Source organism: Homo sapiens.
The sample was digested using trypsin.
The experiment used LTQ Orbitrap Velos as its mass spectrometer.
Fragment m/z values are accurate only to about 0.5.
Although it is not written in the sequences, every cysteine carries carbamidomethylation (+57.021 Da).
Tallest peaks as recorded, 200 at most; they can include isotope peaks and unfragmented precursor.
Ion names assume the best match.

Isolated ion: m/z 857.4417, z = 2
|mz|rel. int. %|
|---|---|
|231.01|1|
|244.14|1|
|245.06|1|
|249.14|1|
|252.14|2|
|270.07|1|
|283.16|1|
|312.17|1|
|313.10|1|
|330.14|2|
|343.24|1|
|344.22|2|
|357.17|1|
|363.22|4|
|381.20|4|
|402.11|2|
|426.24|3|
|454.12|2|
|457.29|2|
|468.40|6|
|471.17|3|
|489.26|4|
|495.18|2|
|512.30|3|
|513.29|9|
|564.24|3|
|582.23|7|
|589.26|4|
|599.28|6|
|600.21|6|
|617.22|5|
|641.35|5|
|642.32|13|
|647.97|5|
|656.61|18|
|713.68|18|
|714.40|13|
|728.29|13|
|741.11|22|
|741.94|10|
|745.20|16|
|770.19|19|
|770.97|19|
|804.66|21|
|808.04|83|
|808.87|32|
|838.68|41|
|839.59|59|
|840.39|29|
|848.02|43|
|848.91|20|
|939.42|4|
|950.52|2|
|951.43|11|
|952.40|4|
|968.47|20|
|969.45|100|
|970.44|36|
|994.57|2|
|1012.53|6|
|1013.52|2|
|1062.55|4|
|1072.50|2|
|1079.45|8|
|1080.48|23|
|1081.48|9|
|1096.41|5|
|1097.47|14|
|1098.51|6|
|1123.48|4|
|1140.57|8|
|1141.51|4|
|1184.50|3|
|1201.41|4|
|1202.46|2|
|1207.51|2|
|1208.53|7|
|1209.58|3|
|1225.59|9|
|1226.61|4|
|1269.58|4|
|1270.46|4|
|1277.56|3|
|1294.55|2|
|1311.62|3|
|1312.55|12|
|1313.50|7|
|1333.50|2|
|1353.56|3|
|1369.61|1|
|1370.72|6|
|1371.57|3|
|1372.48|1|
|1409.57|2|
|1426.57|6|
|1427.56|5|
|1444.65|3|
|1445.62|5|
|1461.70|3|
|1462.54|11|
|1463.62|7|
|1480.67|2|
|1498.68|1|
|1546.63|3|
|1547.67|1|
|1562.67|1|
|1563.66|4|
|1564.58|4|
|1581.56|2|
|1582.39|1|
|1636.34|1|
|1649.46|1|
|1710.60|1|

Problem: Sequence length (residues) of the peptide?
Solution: Length: 15 residues.

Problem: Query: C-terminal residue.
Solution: K, lysine.

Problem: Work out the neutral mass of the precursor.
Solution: 1712.869 Da, from (m/z − 1.00728) × 2.

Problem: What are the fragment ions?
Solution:
y_3 +ETK[Label:2H(4)]	381.20
y_4 +K[Label:2H(4)]	513.29
y_5 +E	642.32
y_8 +PTE	969.45
y_9 +Q	1097.47
y_10 +Q	1225.59
y_11 +S	1312.55
y_11(2+)	656.61
y_12 +N	1426.57
y_12(2+)	713.68
y_13(2+) +L	770.19
b_4	402.11
b_5 +S	489.26
b_6 +Q	617.22
b_7 +Q	745.20
b_10 +PTE	1072.50
b_11 +E	1201.41
b_12 +K[Label:2H(4)]	1333.50
b_13 +E	1462.54
b_14 +T	1563.66
y_4-18	495.18
y_8-18	951.43
y_9-18	1079.45
y_9-17	1080.48
y_10-18	1207.51
y_10-17	1208.53
y_11-18	1294.55
y_12-17	1409.57
b_3-18	270.07
b_5-18	471.17
b_6-18	599.28
b_7-17	728.29
b_11-17	1184.50
b_13-18	1444.65
b_13-17	1445.62
b_14-17	1546.63
a_6	589.26
p-18(2+)	848.02
y_8 iso1	970.44
y_9-17 iso1	1081.48
y_9 iso1	1098.51
b_11 iso1	1202.46
y_10-17 iso1	1209.58
y_10 iso1	1226.61
y_11 iso1	1313.50
y_12 iso1	1427.56
b_13 iso1	1463.62
b_14-17 iso1	1547.67
b_14 iso1	1564.58

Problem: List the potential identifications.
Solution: SSLNSQQPTEEK[Label:2H(4)]ETK[Label:2H(4)] (99%)

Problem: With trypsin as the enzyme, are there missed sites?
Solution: No, none.

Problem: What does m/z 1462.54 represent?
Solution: m/z 1462.54 is b_13: the first 13 residues (SSLNSQQPTEEKE), charge 1+.

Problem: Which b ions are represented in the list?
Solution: b4, b5, b6, b7, b10, b11, b12, b13 and b14.

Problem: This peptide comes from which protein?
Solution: E3 ubiquitin-protein ligase MYCBP2 (MYCBP2, O75592), residues 3070 to 3084.